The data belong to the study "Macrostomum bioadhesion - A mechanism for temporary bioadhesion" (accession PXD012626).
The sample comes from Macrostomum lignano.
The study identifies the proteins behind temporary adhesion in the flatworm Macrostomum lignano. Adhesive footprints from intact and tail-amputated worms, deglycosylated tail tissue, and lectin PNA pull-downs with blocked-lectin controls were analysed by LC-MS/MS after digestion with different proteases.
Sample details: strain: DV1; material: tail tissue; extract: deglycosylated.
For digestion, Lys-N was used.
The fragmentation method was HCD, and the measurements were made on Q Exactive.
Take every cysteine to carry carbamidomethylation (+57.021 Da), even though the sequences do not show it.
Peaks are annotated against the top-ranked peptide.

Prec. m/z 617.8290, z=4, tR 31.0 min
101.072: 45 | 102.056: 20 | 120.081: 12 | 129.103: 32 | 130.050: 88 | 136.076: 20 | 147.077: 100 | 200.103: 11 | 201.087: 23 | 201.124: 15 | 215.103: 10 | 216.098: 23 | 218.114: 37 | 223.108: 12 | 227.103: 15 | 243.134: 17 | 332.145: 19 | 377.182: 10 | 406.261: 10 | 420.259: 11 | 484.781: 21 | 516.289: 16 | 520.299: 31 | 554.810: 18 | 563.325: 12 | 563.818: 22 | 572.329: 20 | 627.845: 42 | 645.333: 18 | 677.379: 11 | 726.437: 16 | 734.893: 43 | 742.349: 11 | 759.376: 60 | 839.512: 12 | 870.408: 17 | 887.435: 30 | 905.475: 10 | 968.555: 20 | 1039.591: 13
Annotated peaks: immonium Q = 101.072; immonium E = 102.056; y(1)-NH3 = 130.050; y(1) = 147.077; y(2)-H2O = 200.103; y(2)-NH3 = 201.087; int VD = 215.103; int SQ = 216.098; y(2) = 218.114; int LE = 243.134; b(7)++ = 420.259; b(8)++ = 484.781; y(5) = 516.289; b(9)++ = 520.299; b(10)-H2O++ = 554.810; b(10)++ = 563.818; b(11)++ = 627.845; y(6) = 645.333; b(12)++ = 677.379; b(13)++ = 734.893; y(7)-NH3 = 742.349; y(7) = 759.376; b(7) = 839.512; y(8)-NH3 = 870.408; y(8) = 887.435; b(8) = 968.555; b(9) = 1039.591
Match: KRLEAQLEASQVDLQNERAAAQ, secure
Modified residues: none
Mass error: +3.6 ppm
Bonds covered: 13 of 21